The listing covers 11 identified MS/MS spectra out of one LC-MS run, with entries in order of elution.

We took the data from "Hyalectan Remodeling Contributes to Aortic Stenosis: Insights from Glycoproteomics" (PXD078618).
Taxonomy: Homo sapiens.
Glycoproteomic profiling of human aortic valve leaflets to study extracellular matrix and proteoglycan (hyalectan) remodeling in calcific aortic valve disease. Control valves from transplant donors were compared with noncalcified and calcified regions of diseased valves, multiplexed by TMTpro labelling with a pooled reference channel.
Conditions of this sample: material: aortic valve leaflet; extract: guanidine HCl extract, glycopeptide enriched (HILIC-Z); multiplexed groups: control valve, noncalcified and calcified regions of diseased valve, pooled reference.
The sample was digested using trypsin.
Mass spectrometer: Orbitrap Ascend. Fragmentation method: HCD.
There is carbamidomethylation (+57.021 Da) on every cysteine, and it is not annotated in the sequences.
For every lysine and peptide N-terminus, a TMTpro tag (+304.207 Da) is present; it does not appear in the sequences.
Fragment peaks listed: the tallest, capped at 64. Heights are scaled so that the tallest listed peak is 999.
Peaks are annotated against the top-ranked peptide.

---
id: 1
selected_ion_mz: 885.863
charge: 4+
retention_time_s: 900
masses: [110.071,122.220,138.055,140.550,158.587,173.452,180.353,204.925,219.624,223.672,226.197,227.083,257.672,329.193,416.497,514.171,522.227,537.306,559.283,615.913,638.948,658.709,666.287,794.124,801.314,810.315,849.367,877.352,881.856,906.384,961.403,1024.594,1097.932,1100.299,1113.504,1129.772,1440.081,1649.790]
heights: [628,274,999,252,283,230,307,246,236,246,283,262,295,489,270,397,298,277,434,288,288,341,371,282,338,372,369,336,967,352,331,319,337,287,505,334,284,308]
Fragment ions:
329.19	y3 +GPR
559.28	y5 +TE
961.40	y17++
849.37	b4
906.38	b5 +G
522.23	b6++ +H
810.32	b11++
615.91	b13+++ +PE
801.31	b11-H2O++
110.07	immonium H
Best match: CSCHGHSEACEPETGACQGCQHHTEGPR
Confidence: very likely
Alternative assignments: none close

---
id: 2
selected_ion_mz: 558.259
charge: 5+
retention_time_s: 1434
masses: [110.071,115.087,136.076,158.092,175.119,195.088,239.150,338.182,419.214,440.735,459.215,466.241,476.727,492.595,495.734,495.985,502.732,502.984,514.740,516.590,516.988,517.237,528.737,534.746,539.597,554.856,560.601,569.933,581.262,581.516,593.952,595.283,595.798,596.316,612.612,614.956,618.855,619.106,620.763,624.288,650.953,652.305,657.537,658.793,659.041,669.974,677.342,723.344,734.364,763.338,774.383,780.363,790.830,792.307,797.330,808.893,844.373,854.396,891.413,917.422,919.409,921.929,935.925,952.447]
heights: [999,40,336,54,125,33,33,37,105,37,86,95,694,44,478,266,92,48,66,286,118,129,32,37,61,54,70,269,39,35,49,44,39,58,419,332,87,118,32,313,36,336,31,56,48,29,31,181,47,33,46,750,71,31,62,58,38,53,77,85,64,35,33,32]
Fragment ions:
175.12	y1 +R
338.18	y2 +Y
466.24	y3 +Q
595.28	y4 +E
652.31	y5 +G
723.34	y6 +A
780.36	y7 +G
917.42	y8 +H
459.22	y8++
620.76	y10++ +CY
790.83	y13++ +PQD
612.61	y15+++ +VR
650.95	y16+++ +D
419.21	b4++
952.45	b5 +D
476.73	b5++
774.38	b10++
516.59	b10+++
854.40	b11++ +C
569.93	b11+++
935.93	b12++ +Y
624.29	b12+++
669.97	b13+++ +H
158.09	y1-NH3
763.34	y7-NH3
595.80	b7-NH3++
554.86	p-NH3^5
195.09	internal-HG
110.07	immonium H
136.08	immonium Y
Best match: RCTDDVRPQDCYHGAGEQYR
Confidence: near certain
Alternative assignments: none close

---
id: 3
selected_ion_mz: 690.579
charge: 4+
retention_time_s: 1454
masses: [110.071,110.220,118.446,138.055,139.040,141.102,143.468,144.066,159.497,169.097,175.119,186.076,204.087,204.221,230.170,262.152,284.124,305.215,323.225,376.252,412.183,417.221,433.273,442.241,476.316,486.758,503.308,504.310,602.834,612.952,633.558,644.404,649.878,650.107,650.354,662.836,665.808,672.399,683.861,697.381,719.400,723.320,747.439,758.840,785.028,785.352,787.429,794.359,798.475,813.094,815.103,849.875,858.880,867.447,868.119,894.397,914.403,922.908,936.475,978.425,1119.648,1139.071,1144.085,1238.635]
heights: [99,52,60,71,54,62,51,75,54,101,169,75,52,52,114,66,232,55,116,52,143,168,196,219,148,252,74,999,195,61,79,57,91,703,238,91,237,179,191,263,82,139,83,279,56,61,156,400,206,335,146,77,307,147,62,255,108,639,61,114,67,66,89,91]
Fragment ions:
175.12	y1 +R
417.22	y3 +NQ
665.81	y11++
723.32	y12++ +D
758.84	y13++ +A
794.36	y14++ +A
858.88	y15++ +E
894.40	y16++ +A
922.91	y17++ +G
376.25	b1 +A
433.27	b2 +G
504.31	b3 +A
672.40	b5 +PA
787.43	b6 +D
785.35	y7-H2O
914.40	y8-H2O
849.88	y15-H2O++
978.43	y18-NH3++
476.32	a3
644.40	a5
141.10	internal-AP-CO
169.10	internal-AP
284.12	internal-PAD
412.18	internal-PADQ
305.22	whole tag
Best match: AGAPADQGAEAADNQREEAADNQR
Confidence: near certain
Alternative assignments: none close

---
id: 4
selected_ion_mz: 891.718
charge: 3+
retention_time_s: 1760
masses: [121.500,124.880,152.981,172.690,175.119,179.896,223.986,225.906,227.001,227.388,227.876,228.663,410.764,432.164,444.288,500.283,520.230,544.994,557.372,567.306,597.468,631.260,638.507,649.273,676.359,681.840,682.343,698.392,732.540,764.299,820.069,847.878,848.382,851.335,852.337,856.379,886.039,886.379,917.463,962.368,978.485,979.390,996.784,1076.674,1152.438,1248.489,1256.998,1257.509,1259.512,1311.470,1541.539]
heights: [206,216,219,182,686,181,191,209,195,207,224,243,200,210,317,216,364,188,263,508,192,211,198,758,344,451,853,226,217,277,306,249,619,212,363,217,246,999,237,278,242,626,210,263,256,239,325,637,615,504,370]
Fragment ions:
175.12	y1 +R
520.23	y4 +ANC
649.27	y5 +E
764.30	y6 +D
851.34	y7 +S
979.39	y8 +Q
1311.47	y11 +CGD
567.31	b7++
681.84	b9++ +ND
847.88	b12++ +CGD
432.16	y3-NH3
631.26	y5-H2O
962.37	y8-NH3
557.37	b2-NH3
886.04	p-NH3+++
Best match: RLLCNGDNDCGDQSDEANCR
Confidence: very likely
Alternative assignments: none close

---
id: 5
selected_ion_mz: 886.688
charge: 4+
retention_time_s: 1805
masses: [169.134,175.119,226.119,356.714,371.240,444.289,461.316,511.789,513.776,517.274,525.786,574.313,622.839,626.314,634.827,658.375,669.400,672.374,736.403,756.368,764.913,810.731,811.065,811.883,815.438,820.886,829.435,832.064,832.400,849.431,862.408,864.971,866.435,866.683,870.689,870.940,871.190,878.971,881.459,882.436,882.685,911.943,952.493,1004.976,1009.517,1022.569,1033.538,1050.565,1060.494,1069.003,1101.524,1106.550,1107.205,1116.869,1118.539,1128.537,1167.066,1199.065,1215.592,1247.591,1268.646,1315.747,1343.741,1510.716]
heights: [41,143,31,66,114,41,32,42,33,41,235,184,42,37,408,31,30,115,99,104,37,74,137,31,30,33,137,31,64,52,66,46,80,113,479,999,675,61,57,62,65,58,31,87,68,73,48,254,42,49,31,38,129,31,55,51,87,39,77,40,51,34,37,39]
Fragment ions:
175.12	y1 +R
371.24	y3 +PV
356.71	y6++ +QGR
513.78	y10++
1268.65	y12 +NQ
634.83	y12++
756.37	y15++ +GAD
820.89	y16++ +E
1199.07	y23++
1247.59	y24++ +P
832.06	y24+++
461.32	b1 +R
1050.57	b6
525.79	b6++
574.31	b7++ +P
622.84	b8++ +P
1343.74	b9 +V
672.37	b9++
736.40	b10++ +Q
764.91	b11++ +G
829.44	b12++ +E
878.97	b13++ +V
952.49	b14++ +M(+15.99)
881.46	y8-NH3
1009.52	y10-NH3
626.31	y12-NH3++
811.88	y16-H2O++
1167.07	y23-CH4SO++
1215.59	y24-CH4SO++
669.40	b3-NH3
1033.54	b6-NH3
517.27	b6-NH3++
1022.57	a6
1315.75	a9
870.69	p-CH4SO++++
882.44	p-NH3++++
226.12	internal-PQ
832.40	y24+++ M+1
870.94	p-CH4SO++++ M+1
871.19	p-CH4SO++++ M+2
882.69	p-NH3++++ M+1
Best match: RPQYSNPPVQGEVM(+15.99)EGADNQGAGEQGRPVR
Confidence: near certain
Alternative assignments: none close

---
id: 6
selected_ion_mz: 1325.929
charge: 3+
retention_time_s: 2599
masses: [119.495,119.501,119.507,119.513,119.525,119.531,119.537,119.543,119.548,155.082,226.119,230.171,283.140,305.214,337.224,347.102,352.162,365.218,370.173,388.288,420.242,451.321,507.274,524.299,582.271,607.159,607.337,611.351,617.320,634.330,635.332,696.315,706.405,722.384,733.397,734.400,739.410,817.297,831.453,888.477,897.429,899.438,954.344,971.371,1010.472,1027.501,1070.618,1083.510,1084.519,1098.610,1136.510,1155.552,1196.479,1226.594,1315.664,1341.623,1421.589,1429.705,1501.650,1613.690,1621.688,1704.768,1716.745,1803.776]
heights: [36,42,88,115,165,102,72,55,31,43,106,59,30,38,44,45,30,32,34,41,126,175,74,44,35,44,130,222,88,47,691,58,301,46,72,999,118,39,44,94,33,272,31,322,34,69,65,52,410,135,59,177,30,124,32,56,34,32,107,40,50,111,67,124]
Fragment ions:
451.32	y1 +K
611.35	y2 +C
739.41	y3 +Q
899.44	y4 +C
1027.50	y5 +Q
1084.52	y6 +G
1155.55	y7 +A
1226.59	y8 +A
1341.62	y9 +D
1501.65	y10 +C
1716.75	y12 +SQ
1803.78	y13 +S
1136.51	y18++
1621.69	y27++
420.24	b1 +D
507.27	b2 +S
635.33	b3 +Q
734.40	b4 +V
831.45	b5 +P
888.48	b6 +G
1098.61	b8 +PI
1315.66	b10 +GC
1429.71	b11 +N
1704.77	b13 +CD
722.38	y3-NH3
1010.47	y5-NH3
617.32	b3-H2O
607.34	a3
706.41	a4
1070.62	a8
155.08	internal-PG
226.12	internal-PQ
283.14	internal-PQG
347.10	internal-CDA
365.22	internal-PGPI
370.17	internal-PQGS
582.27	internal-PGPIGC
305.21	whole tag
Best match: DSQVPGPIGCNCDPQGSVSSQCDAAGQCQCK
Confidence: near certain
Alternative assignments: none close

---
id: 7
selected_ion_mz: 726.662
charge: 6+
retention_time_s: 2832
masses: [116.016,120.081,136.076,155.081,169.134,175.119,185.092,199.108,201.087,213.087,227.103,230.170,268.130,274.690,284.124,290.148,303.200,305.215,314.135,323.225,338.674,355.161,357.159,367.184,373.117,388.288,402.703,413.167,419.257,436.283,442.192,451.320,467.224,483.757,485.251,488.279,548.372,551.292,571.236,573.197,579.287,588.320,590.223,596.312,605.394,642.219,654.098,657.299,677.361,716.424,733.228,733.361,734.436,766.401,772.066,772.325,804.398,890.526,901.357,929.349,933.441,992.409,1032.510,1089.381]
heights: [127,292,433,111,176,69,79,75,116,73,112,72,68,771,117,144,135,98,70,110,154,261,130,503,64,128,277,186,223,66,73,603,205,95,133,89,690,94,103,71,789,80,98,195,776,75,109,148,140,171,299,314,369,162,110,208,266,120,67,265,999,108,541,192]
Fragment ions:
451.32	y1 +K
548.37	y2 +P
274.69	y2++
605.39	y3 +G
303.20	y3++
734.44	y4 +E
890.53	y6 +GV
419.26	b1 +N
579.29	b2 +C
733.36	b4 +PG
804.40	b5 +A
933.44	b6 +E
1032.51	b7 +V
716.42	y4-H2O
551.29	a2
155.08	internal-PG
185.09	internal-SP
199.11	internal-PT
201.09	internal-AE
213.09	internal-PD
227.10	internal-PE
284.12	internal-PEG
314.14	internal-ESP
355.16	internal-PGAE
357.16	internal-CPV
373.12	internal-CPD
413.17	internal-PEGE
442.19	internal-PTDQ
571.24	internal-PTDQE
573.20	internal-PEGEC
733.23	internal-PEGECC
305.22	whole tag
Best match: NCPGAEVPEGECCPVCPDGSESPTDQETTGVEGPK
Confidence: very likely
Alternative assignments: none close

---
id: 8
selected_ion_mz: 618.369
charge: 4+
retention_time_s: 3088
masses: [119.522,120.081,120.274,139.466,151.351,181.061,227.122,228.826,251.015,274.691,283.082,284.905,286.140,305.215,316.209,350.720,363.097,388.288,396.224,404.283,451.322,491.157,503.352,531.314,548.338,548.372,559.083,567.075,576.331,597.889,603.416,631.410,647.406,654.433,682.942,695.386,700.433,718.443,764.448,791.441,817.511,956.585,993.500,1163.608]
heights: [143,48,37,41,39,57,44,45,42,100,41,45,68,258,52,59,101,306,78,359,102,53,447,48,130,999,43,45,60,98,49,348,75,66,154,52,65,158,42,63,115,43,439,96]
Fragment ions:
451.32	y1 +K
548.37	y2 +P
274.69	y2++
597.89	y5++ +DKV
654.43	y6++ +L
682.94	y7++ +G
404.28	b1 +V
503.35	b2 +V
631.41	b3 +Q
791.44	b4 +C
993.50	b6 +SD
1163.61	b8 +LG
603.42	a3
286.14	internal-DLG
363.10	internal-CSD
491.16	internal-QCSD
548.34	internal-DK
647.41	internal-DKV
718.44	internal-GLDK
305.22	whole tag
Best match: VVQCSDLGLDKVPK
Confidence: near certain
Alternative assignments: none close

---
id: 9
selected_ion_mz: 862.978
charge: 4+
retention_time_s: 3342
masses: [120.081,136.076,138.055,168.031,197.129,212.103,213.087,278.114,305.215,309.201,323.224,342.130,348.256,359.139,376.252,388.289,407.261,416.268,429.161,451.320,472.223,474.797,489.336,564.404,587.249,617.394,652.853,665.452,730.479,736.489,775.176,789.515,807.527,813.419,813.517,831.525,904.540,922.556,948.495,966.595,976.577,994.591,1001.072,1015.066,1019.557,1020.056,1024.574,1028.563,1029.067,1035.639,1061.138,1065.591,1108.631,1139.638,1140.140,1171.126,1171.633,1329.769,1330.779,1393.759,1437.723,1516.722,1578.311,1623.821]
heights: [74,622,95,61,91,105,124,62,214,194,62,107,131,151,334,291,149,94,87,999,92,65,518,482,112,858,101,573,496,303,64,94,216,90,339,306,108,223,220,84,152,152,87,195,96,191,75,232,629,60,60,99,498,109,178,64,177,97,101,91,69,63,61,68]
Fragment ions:
451.32	y1 +K
564.40	y2 +L
665.45	y3 +T
736.49	y4 +A
807.53	y5 +A
922.56	y6 +D
1035.64	y7 +I
1393.76	y10 +PNM(+15.99)
1171.13	y16++
376.25	b1 +A
489.34	b2 +I
617.39	b3 +Q
730.48	b4 +L
831.53	b5 +T
994.59	b6 +Y
1108.63	b7 +N
1623.82	b12
1028.56	b13++ +K
789.52	y5-H2O
904.54	y6-H2O
1329.77	y10-CH4SO
813.52	b5-H2O
976.58	b6-H2O
1019.56	b13-H2O++
1020.06	b13-NH3++
348.26	a1
966.60	a6
212.10	internal-NP
213.09	internal-PD
278.11	internal-YN
342.13	internal-PDE
359.14	internal-PNM(+15.99)
429.16	internal-PDES
472.22	internal-PNM(+15.99)I
587.25	internal-PNM(+15.99)ID
948.50	internal-PDESSK
136.08	immonium Y
305.22	whole tag
1330.78	y10-CH4SO M+1
Best match: AIQLTYNPDESSKPNM(+15.99)IDAATLK
Confidence: near certain
Alternative assignments: none close

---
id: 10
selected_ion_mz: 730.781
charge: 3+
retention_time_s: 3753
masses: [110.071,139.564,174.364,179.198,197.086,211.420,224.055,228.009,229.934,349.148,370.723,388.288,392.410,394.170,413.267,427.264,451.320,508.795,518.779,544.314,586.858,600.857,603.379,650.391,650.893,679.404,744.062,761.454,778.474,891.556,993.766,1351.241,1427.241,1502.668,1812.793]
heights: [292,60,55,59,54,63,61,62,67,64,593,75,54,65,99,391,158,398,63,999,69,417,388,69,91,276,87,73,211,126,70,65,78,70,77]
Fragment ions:
451.32	y1 +K
679.40	y3 +NN
778.47	y4 +V
891.56	y5 +L
603.38	b3 +GLQ
370.72	b4++ +H
427.26	b5++ +L
508.80	b6++ +Y
544.31	b7++ +A
600.86	b8++ +L
650.39	b9++ +V
761.45	y4-NH3
110.07	immonium H
650.89	b9++ M+1
Best match: GLQHLYALVLVNNK
Confidence: near certain
Alternative assignments: none close

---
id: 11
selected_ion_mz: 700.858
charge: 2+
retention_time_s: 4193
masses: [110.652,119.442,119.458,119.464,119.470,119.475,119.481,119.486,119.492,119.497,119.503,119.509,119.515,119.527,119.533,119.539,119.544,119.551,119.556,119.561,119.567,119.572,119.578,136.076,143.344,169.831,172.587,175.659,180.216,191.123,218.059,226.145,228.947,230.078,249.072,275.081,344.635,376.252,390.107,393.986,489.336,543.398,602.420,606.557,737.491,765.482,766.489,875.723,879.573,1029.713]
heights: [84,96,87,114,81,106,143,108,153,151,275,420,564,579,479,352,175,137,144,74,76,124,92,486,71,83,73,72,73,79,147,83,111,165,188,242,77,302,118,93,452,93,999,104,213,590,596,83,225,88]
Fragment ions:
249.07	y2 +DD
376.25	b1 +A
489.34	b2 +L
602.42	b3 +L
765.48	b4 +Y
737.49	a4
230.08	internal-GGD
275.08	internal-CGG
390.11	internal-CGGD
136.08	immonium Y
Best match: ALLYLCGGDD
Confidence: near certain
Alternative assignments: none close